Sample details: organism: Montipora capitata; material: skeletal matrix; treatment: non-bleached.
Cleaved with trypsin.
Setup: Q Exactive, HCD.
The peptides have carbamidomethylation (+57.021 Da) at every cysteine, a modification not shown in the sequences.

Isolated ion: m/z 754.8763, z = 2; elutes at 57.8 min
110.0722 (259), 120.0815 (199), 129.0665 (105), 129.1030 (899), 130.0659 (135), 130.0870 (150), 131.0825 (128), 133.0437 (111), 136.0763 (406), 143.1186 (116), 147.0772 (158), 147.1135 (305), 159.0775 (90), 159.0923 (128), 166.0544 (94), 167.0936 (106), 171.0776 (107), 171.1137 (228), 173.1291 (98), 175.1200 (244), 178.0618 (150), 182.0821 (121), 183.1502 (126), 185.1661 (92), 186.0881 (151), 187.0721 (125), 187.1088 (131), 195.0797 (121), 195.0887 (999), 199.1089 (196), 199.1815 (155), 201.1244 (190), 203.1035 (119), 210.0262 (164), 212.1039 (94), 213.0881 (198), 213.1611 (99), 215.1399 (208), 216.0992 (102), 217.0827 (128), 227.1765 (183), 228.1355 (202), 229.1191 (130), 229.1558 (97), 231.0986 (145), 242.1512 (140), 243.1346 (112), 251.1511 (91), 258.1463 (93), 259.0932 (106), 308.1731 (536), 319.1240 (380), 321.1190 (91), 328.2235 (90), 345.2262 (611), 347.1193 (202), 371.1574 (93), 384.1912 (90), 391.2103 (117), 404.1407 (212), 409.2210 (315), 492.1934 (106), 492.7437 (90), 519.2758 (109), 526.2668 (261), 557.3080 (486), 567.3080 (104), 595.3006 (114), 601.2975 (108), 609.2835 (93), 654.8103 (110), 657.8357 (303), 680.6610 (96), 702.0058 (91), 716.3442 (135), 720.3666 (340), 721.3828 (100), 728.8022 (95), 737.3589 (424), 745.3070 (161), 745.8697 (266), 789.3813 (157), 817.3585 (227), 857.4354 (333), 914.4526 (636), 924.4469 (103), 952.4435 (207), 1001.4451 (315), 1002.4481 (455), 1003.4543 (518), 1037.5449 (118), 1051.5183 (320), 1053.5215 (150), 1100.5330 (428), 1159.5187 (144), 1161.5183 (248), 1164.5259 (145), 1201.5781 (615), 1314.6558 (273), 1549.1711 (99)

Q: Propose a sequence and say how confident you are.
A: {"GHLTWGHYPDLGR": "99%"}

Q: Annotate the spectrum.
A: 175.1200: y1, 345.2262: y3, 557.3080: y5, 720.3666: y6, 857.4354: y7, 914.4526: y8, 1100.5330: y9, 1201.5781: y10, 601.2975: y10++, 1314.6558: y11, 657.8357: y11++, 195.0887: b2, 308.1731: b3, 409.2210: b4, 595.3006: b5, 789.3813: b7, 952.4435: b8, 1164.5259: b10, 391.2103: b4-H2O, 167.0936: a2, 567.3080: a5, 924.4469: a8, 745.8697: precursor-H2O++, 110.0722: imm(H), 136.0763: imm(Y), 159.0923: imm(W)

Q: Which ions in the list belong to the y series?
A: y1, y3, y5, y6, y7, y8, y9, y10 and y11.